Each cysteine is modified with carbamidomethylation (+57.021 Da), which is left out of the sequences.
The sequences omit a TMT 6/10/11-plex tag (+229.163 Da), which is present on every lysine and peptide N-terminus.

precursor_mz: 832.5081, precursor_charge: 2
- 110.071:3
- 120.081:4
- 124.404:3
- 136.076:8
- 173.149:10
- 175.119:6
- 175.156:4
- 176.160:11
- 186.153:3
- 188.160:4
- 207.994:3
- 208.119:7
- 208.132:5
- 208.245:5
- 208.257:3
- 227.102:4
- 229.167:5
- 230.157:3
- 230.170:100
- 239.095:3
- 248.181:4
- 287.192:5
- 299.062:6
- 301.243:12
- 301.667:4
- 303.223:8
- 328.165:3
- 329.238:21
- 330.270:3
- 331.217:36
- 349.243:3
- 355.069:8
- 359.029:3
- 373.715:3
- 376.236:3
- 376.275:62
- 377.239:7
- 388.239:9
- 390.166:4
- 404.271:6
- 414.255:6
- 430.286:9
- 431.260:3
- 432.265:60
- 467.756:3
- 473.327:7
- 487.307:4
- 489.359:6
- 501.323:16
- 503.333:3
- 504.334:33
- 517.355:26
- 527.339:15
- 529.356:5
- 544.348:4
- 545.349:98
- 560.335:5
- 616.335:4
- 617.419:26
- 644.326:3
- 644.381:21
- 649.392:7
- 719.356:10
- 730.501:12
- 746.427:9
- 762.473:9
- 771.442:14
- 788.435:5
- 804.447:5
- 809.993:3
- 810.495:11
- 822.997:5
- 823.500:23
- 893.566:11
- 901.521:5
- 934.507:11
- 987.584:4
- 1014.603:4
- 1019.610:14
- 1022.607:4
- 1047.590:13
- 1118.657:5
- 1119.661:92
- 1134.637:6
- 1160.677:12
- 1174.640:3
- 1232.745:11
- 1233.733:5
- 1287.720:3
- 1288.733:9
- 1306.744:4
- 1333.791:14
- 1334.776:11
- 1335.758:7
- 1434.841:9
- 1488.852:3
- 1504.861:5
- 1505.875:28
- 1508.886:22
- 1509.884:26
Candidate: TTLPEYLLQK
P(correct): 0.99
Other possibilities: -
Mods: only the fixed ones; Formula: C72[13C]8H132N14[15N]2O21; Error: +3.3 ppm; Share of listed intensity explained: 60%; Stretches of unproven order: none
Labelled peaks:
immonium Y 136.08
int. PE 227.10
whole tag 230.17
a1 303.22
b1 331.22
y1 376.28
int. PEY 390.17
a2 404.27
b2-H2O 414.26
b2 432.27
y2-NH3 487.31
y2 504.33
a3 517.36
b3-H2O 527.34
b3 545.35
y7 2+ 560.34
int. PEYLL 616.34
y3 617.42
y4 730.50
b5 771.44
p-H2O 2+ 823.50
y5 893.57
b6 934.51
y6 1022.61
b7 1047.59
y7 1119.66
b8 1160.68
y8 1232.75
b9 1288.73
y9 1333.79

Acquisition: In terms of species, the sample is from Oceanidesulfovibrio marinus. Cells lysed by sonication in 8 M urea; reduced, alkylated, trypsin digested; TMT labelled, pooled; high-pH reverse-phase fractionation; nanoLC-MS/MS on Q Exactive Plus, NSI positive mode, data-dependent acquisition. Peptides were produced with trypsin as the protease. Instrument: Q Exactive Plus, HCD.